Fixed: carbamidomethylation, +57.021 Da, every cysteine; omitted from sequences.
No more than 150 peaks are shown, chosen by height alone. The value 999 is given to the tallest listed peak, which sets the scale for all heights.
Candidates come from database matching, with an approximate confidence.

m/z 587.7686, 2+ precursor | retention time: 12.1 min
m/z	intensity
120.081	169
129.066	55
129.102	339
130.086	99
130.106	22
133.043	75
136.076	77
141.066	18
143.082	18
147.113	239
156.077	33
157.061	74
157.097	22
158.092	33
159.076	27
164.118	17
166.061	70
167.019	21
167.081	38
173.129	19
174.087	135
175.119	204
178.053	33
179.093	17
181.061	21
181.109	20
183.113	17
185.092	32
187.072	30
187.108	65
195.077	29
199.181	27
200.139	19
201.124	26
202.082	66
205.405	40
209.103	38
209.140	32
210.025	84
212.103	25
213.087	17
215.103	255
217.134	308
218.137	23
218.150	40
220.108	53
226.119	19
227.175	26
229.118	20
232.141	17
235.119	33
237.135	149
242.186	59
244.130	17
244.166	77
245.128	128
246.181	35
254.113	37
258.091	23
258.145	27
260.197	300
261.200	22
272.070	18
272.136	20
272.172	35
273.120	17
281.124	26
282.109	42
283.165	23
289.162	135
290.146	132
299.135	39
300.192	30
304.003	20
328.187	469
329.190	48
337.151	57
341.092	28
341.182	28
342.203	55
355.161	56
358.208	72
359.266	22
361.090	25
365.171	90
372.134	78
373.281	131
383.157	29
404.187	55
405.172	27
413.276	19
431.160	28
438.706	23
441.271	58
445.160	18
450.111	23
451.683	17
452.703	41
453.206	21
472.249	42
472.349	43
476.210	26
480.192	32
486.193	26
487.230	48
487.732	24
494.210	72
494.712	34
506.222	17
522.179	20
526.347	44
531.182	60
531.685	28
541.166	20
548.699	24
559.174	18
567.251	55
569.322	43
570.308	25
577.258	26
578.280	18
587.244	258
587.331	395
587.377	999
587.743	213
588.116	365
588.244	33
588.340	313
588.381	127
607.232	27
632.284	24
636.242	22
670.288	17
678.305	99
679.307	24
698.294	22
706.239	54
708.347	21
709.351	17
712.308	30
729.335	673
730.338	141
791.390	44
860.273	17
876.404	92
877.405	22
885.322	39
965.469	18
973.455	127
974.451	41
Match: NSPFPCNPNK (prob. 99%)
Modified residues: only the fixed ones | Precursor mass error: -0.9 ppm | Intensity explained: 25% | Source protein: Phospholipase B1, membrane-associated (PLB1, Q6P1J6) | Position in protein: 43-52 | Protein's organism: Homo sapiens | Measured neutral mass: 1173.523 Da | Stretches of unproven order: N1-S2, P8-N9
Fragment annotation: {"147.113": "y1", "358.208": "y3", "472.249": "y4", "632.284": "y5", "729.335": "y6", "365.171": "y6++", "876.404": "y7", "438.706": "y7++", "973.455": "y8", "487.230": "y8++", "202.082": "b2", "299.135": "b3", "129.102": "y1-H2O", "130.086": "y1-NH3", "244.130": "y2-NH3", "341.182": "y3-NH3", "712.308": "y6-NH3", "281.124": "b3-H2O", "282.109": "b3-NH3", "174.087": "a2", "372.134": "int. PCN", "120.081": "imm(F)", "133.043": "imm(C(cam))", "130.106": "y1-H2O isotope", "487.732": "y8++ isotope", "730.338": "y6 isotope", "877.405": "y7 isotope", "974.451": "y8 isotope"}

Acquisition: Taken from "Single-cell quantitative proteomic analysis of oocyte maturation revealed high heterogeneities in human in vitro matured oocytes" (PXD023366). The biological material was derived from Homo sapiens. Sample details: material: oocyte (single cell); time: germinal vesicle stage; treatment: none (immature). Enzyme: trypsin. The peptide ions were fragmented by HCD; the mass spectrometer was Q Exactive HF.